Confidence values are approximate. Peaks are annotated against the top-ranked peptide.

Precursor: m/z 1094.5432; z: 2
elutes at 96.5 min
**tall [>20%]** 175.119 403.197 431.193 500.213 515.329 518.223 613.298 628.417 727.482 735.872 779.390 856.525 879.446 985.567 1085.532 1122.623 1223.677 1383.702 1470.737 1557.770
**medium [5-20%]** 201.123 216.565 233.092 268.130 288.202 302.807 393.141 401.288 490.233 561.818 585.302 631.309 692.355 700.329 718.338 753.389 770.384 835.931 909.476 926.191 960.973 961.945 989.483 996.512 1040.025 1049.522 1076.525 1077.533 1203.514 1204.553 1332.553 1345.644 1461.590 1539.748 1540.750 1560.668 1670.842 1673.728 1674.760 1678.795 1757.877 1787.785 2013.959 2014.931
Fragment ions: y1 at 175.119 | int SI at 201.123 | b3 at 268.130 | y2 at 288.202 | y3 at 401.288 | a4 at 403.197 | b4 at 431.193 | a5 at 490.233 | b5-H2O at 500.213 | y4 at 515.329 | b5 at 518.223 | y9++ at 561.818 | b6-H2O at 613.298 | y5 at 628.417 | b6 at 631.309 | y11++ at 692.355 | b7-H2O at 700.329 | b7 at 718.338 | y6 at 727.482 | y12++ at 735.872 | y13-H2O++ at 770.384 | y13++ at 779.390 | y14++ at 835.931 | y7 at 856.525 | y15++ at 879.446 | y16++ at 960.973 | y8 at 985.567 | y17++ at 989.483 | precursor-H2O++ at 1085.532 | y9 at 1122.623 | b11 at 1203.514 | y10 at 1223.677 | b12 at 1332.553 | y11 at 1383.702 | b13 at 1461.590 | y12 at 1470.737 | y13-H2O at 1539.748 | y13-NH3 at 1540.750 | y13 at 1557.770 | b14 at 1560.668 | y14 at 1670.842 | b15 at 1673.728 | y15 at 1757.877 | b16 at 1787.785 | b18 at 2013.959
ID: IN(-nh3)GYSISSC(cam)THEEVINLIR, probability 75%
Measured neutral mass: 2187.072 Da

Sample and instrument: The sample was obtained from Mus musculus. The peptides result from digestion with trypsin. Ion dissociation was performed by HCD.